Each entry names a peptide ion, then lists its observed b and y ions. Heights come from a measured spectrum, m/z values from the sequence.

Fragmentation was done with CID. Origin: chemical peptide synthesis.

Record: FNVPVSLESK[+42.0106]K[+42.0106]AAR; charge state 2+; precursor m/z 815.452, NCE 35
246.156 30 y2
262.119 150 b2
317.193 60 y3
361.187 110 b3
458.240 20 b4
487.299 120 y4
557.308 60 b5
635.362 999 y11^2
644.340 20 b6
657.404 70 y5
684.896 290 y12^2
744.436 210 y6
757.424 100 b7
873.479 270 y7
886.467 60 b8
973.499 30 b9
986.563 110 y8
1073.595 350 y9
1143.604 60 b10
1172.663 40 y10
1269.716 869 y11
1313.710 60 b11
1368.785 30 y12
1384.747 60 b12
1455.784 70 b13

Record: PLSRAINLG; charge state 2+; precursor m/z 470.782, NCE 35
189.123 138 y2
211.144 154 b2
298.176 15 b3
303.166 92 y3
319.703 77 b6^2
376.724 953 b7^2
416.250 61 y4
433.266 999 b8^2
454.277 108 b4
525.314 61 b5
638.398 446 b6
643.389 31 y6
730.421 476 y7
752.441 584 b7
843.505 77 y8

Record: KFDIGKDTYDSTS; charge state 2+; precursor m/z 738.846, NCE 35
276.171 150 b2
294.130 60 y3
345.203 80 b6^2
391.198 559 b3
409.157 40 y4
487.209 50 y9^2
504.282 440 b4
534.772 10 b9^2
543.751 70 y10^2
561.303 140 b5
572.220 70 y5
592.285 839 b10^2
601.265 70 y11^2
635.801 350 b11^2
673.268 190 y6
674.799 120 y12^2
686.325 999 b12^2
689.398 490 b6
788.294 50 y7
804.425 320 b7
905.473 230 b8
916.389 120 y8
973.411 629 y9
1068.536 460 b9
1086.495 939 y10
1183.563 460 b10
1201.522 430 y11
1270.595 120 b11
1348.590 529 y12

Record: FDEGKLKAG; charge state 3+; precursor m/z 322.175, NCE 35
147.076 10 y2
263.103 90 b2
275.171 10 y3
287.190 230 y6^2
351.711 120 y7^2
388.255 40 y4
392.145 30 b3
409.224 999 y8^2
573.372 20 y6

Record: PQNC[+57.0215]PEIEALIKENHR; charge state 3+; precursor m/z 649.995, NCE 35
226.119 70 b2
312.178 20 y2
340.162 40 b3
342.183 30 y5^2
398.725 40 y6^2
426.221 60 y3
455.267 30 y7^2
490.785 130 y8^2
500.192 90 b4
555.263 230 y4
597.245 30 b5
611.849 150 y10^2
676.370 20 y11^2
683.358 190 y5
697.361 20 b12^2
724.896 450 y12^2
726.288 140 b6
761.882 40 b13^2
796.442 160 y6
804.912 260 y13^2
818.904 10 b14^2
839.372 60 b7
861.933 999 y14^2
887.433 130 b15^2
909.526 50 y7
925.963 110 y15^2
968.414 40 b8
980.564 40 y8
1039.451 60 b9
1109.606 20 y9
1152.535 80 b10
1265.620 20 b11

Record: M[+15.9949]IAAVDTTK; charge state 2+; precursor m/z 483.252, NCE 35
261.127 230 b2
332.164 270 b3
349.208 60 y3
403.201 80 b4
464.235 180 y4
502.269 40 b5
563.304 170 y5
617.296 30 b6
634.341 390 y6
705.378 999 y7
818.462 40 y8
819.392 30 b8

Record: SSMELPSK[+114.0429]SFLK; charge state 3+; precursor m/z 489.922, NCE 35
147.113 50 y1
175.071 120 b2
260.197 20 y2
368.721 40 y5^2
407.265 30 y3
412.237 30 y6^2
435.154 40 b4
460.764 410 y7^2
494.297 40 y4
517.306 170 y8^2
531.250 20 b9^2
548.238 60 b5
581.827 250 y9^2
604.784 20 b10^2
647.347 999 y10^2
661.326 20 b11^2
690.863 170 y11^2
736.435 20 y5
823.467 20 y6
920.520 90 y7
1033.604 20 y8

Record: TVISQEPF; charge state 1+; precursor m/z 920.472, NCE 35
263.139 10 y2
314.207 10 b3
392.182 40 y3
401.239 10 b4
520.240 20 y4
529.298 50 b5
607.272 80 y5
658.341 999 b6
720.356 140 y6
755.393 40 b7

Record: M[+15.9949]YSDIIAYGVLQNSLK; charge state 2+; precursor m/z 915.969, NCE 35
311.106 40 b2
347.229 30 y3
398.138 40 b3
429.756 20 y8^2
461.272 140 y4
511.287 10 y9^2
513.165 120 b4
546.806 10 y10^2
589.330 210 y5
603.348 10 y11^2
626.249 290 b5
659.890 20 y12^2
702.414 370 y6
717.404 20 y13^2
739.333 300 b6
760.920 30 y14^2
801.483 140 y7
810.370 420 b7
858.504 999 y8
973.434 340 b8
1021.568 659 y9
1030.455 90 b9
1092.605 859 y10
1129.523 250 b10
1205.689 669 y11
1242.608 220 b11
1318.773 60 y12
1370.666 110 b12
1433.800 70 y13
1484.709 40 b13
1520.832 60 y14
1571.741 30 b14
1684.825 40 b15

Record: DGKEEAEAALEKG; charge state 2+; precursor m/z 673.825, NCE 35
204.134 50 y2
301.151 40 b3
315.640 70 b6^2
333.177 70 y3
394.711 30 y8^2
430.193 140 b4
446.261 120 y4
451.199 20 b9^2
507.741 10 b10^2
517.298 120 y5
523.754 20 y10^2
559.236 120 b5
572.262 20 b11^2
587.801 150 y11^2
588.335 300 y6
616.312 999 y12^2
630.273 100 b6
636.309 60 b12^2
717.378 150 y7
759.316 120 b7
788.415 290 y8
830.353 100 b8
901.390 180 b9
917.457 350 y9
1014.474 210 b10
1046.500 470 y10
1143.516 350 b11

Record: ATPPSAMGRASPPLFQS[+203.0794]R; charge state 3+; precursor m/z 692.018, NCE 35
524.277 285 y7^2
567.793 285 y8^2
902.954 428 y15^2
951.481 999 y16^2

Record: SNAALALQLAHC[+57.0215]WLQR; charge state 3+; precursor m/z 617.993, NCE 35
202.082 110 b2
273.119 120 b3
303.178 10 y2
344.156 70 b4
416.262 30 y3
450.219 300 y6^2
457.241 80 b5
485.737 90 y7^2
528.278 50 b6
542.279 60 y8^2
545.804 30 b11^2
602.341 30 y4
606.309 150 y9^2
641.362 20 b7
662.851 370 y10^2
698.369 839 y11^2
754.911 999 y12^2
762.372 20 y5
769.420 20 b8
775.401 20 b14^2
790.430 809 y13^2
825.948 979 y14^2
839.430 10 b15^2
882.504 20 b9
953.541 70 b10

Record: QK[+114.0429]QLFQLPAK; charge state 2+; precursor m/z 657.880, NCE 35
218.150 30 y2
315.203 999 y3
371.204 70 b2
428.287 559 y4
499.262 50 b3
500.782 50 b7^2
549.309 10 b8^2
556.345 460 y5
584.827 40 b9^2
593.851 100 y9^2
612.346 30 b4
703.414 549 y6
759.415 40 b5
816.498 250 y7
887.473 40 b6
944.556 390 y8
1000.557 170 b7
1168.647 30 b9

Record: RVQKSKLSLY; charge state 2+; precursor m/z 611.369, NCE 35
295.165 20 y2
355.708 10 y6^2
364.232 30 b6^2
384.235 30 b3
420.774 80 b7^2
464.290 90 b8^2
495.281 20 y4
512.330 170 b4
520.832 999 b9^2
599.362 20 b5
710.408 20 y6
727.457 90 b6
840.541 100 b7
927.573 20 b8